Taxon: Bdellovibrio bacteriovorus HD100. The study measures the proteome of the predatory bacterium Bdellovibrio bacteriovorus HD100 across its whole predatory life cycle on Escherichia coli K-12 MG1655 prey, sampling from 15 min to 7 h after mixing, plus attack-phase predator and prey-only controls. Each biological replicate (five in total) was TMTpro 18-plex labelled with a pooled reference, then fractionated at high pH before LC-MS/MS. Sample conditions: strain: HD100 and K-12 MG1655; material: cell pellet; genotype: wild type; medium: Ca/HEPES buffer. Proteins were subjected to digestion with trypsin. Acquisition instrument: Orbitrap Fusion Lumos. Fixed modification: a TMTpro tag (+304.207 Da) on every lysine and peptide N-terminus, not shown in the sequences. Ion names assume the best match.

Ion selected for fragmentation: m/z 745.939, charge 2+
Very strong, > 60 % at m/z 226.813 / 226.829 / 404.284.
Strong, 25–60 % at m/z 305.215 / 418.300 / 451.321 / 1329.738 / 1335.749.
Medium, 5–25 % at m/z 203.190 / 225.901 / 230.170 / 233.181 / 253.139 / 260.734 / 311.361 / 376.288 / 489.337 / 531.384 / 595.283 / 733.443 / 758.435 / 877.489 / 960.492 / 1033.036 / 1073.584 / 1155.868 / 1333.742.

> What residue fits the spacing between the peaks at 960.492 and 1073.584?
The difference is 113.092, which corresponds to leucine or isoleucine (L/I), residue mass 113.084.

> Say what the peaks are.
451.321 -> y1; 305.215 -> whole tag; 418.300 -> b1; 758.435 -> y4; 531.384 -> b2; 1073.584 -> y7; 733.443 -> b4; 877.489 -> b6; 960.492 -> y6

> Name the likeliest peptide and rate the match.
LLSDGSYK (confident, 99%)

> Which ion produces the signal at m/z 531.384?
m/z 531.384, ion b2, the first 2 residues (LL), charge 1+.